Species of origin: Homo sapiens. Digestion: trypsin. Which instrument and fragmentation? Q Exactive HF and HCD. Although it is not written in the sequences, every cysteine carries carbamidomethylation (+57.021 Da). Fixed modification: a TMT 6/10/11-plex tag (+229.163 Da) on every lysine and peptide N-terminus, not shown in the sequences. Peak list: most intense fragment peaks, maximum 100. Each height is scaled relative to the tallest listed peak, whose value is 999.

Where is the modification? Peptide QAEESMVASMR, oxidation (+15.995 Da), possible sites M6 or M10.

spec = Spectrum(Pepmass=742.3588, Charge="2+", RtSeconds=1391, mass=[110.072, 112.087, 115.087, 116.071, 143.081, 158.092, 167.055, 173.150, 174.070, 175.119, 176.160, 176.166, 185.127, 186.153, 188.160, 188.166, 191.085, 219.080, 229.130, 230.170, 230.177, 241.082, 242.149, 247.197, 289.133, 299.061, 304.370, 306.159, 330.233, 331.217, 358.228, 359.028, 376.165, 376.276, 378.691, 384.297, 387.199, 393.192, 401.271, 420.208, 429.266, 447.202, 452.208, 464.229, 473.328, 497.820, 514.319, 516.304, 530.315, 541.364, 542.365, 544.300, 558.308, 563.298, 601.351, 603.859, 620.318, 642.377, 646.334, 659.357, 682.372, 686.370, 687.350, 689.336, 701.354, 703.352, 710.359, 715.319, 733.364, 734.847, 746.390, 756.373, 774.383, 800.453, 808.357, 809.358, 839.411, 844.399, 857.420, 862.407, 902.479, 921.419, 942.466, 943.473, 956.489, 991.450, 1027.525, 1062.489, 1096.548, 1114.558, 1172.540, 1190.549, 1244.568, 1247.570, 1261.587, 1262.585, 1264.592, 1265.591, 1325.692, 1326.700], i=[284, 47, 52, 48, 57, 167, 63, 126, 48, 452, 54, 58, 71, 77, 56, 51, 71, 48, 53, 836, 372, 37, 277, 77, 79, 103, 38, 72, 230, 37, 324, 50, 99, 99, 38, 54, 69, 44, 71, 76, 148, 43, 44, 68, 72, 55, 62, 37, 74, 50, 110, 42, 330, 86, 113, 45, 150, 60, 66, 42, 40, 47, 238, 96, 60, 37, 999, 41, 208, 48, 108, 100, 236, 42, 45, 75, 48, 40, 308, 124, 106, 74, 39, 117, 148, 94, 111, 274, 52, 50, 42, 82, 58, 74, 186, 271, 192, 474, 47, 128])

M6 accounts for y2 at 306.159, y5 at 563.298 and b6 at 921.419, which M10 cannot do. QAEESM(+15.99)VASMR, modified at M6.

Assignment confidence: very strong
Ions assigned: 175.119 -> y1; 306.159 -> y2; 393.192 -> y3; 464.229 -> y4; 563.298 -> y5; 358.228 -> b1; 429.266 -> b2; 558.308 -> b3; 687.350 -> b4; 774.383 -> b5; 921.419 -> b6; 158.092 -> y1-NH3; 289.133 -> y2-NH3; 376.165 -> y3-NH3; 447.202 -> y4-NH3; 646.334 -> y6-CH4SO; 733.364 -> y7-CH4SO; 862.407 -> y8-CH4SO; 991.450 -> y9-CH4SO; 1062.489 -> y10-CH4SO; 756.373 -> b5-H2O; 857.420 -> b6-CH4SO; 956.489 -> b7-CH4SO; 1027.525 -> b8-CH4SO; 1114.558 -> b9-CH4SO; 330.233 -> a1; 401.271 -> a2; 530.315 -> a3; 659.357 -> a4; 746.390 -> a5; 710.359 -> precursor-CH4SO 2+; 112.087 -> Imm-R-NH3; 230.170 -> tag ion